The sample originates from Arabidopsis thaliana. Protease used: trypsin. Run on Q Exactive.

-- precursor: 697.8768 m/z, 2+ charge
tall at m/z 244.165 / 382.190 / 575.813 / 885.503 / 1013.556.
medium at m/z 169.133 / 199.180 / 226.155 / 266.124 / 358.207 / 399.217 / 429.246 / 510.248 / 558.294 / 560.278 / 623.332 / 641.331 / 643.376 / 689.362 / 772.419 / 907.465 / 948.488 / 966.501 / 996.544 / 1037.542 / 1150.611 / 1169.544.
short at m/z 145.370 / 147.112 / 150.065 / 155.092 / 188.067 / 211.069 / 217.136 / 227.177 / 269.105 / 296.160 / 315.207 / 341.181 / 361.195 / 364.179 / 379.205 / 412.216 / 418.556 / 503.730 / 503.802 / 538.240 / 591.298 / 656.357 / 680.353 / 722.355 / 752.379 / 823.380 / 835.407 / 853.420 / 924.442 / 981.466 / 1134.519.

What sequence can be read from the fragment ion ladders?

Neutral precursor mass: 1393.739 Da, from m/z 697.8768 at charge 2+.

y series read C-terminus first; origin at water plus a proton (19.018):
y1 147.112: +128.094 = K
y2 244.165: +97.053 = P
y3 358.207: +114.042 = N
y4 429.246: +71.039 = A
y6 643.376: +214.130 = perhaps L/I + T (order unknown)
y7 772.419: +129.043 = E
y8 885.503: +113.084 = L/I
y9 1013.556: +128.053 = Q
y10 1150.611: +137.055 = H
How far from the last y ion to MH+? 244.14 = perhaps F + P, or L/I + M (order unknown)

The b ladder begins at 1.007 (a proton) and is read from the N-terminus:
b ion 382.190: +381.183 = residues not identified by this step
b ion 510.248: +128.058 = Q
b ion 623.332: +113.084 = L/I
b ion 752.379: +129.047 = E
b ion 853.420: +101.041 = T
b ion 966.501: +113.081 = L/I
b ion 1037.542: +71.041 = A
From the last b ion up to MH+ less water: 339.19 = residues not identified by this step

From these steps alone: <244.14>HQLETLANPK. L stands for leucine or isoleucine, which have the same mass.

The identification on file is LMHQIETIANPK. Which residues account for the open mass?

LM weighs 244.125, for the gap of 244.14.
Whole peptide: calculated 1393.739 Da, measured 1393.739.

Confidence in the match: almost certain, 99%
Fragment assignments: y1+ at 147.112 | a2+ at 217.136 | y2-H2O+ at 226.155 | y2+ at 244.165 | HQ internal at 266.124 | MH internal at 269.105 | y3-NH3+ at 341.181 | y3+ at 358.207 | b3-H2O+ at 364.179 | HQI internal at 379.205 | b3+ at 382.190 | y4-NH3+ at 412.216 | y4+ at 429.246 | b4+ at 510.248 | y10++ at 575.813 | b5+ at 623.332 | y11++ at 641.331 | y6+ at 643.376 | precursor-NH3++ at 689.362 | b6+ at 752.379 | y7+ at 772.419 | b7-H2O+ at 835.407 | b7+ at 853.420 | y8+ at 885.503 | b8-H2O+ at 948.488 | b8+ at 966.501 | y9+ at 1013.556 | b9+ at 1037.542 | y10+ at 1150.611